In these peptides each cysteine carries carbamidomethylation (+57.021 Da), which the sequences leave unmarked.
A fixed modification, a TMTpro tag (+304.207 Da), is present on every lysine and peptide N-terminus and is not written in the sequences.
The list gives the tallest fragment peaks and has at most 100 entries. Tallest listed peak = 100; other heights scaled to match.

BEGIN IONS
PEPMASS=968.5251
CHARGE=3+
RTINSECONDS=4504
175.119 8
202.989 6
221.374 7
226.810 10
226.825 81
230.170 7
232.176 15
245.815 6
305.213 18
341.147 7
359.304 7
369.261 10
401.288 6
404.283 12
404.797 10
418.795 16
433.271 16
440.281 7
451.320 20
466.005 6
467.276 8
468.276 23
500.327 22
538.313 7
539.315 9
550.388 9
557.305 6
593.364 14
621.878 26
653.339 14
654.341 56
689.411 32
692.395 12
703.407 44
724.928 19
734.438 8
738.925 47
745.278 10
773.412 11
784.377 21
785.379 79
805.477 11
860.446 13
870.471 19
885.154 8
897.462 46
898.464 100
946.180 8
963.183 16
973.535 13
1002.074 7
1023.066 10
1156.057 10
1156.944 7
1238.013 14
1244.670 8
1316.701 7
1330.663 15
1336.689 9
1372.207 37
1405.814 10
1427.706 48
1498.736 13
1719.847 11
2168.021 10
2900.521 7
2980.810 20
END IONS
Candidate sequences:
#1 KVYWGYAPNENLSNEELIR, secure, 99%
PTMs: only the fixed ones | Monoisotopic mass: 2902.5474 Da | Backbone bonds with an ion: 13 of 18 | Order not fixed by the main ion series: N9-N11, N14-E16
Ions assigned: 175.119: y1+, 305.213: whole tag, 341.147: int(PNE), 369.261: b1++, 401.288: y3+, 418.795: b2++, 500.327: b3++, 593.364: b4++, 621.878: b5++, 703.407: b6++, 738.925: b7++, 773.412: y6+, 860.446: y7+, 973.535: y8+, 1330.663: y11+, 1405.814: b6+, 1427.706: y12+, 1498.736: y13+

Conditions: Protein cleavage by trypsin. Spectra from Orbitrap Fusion Lumos.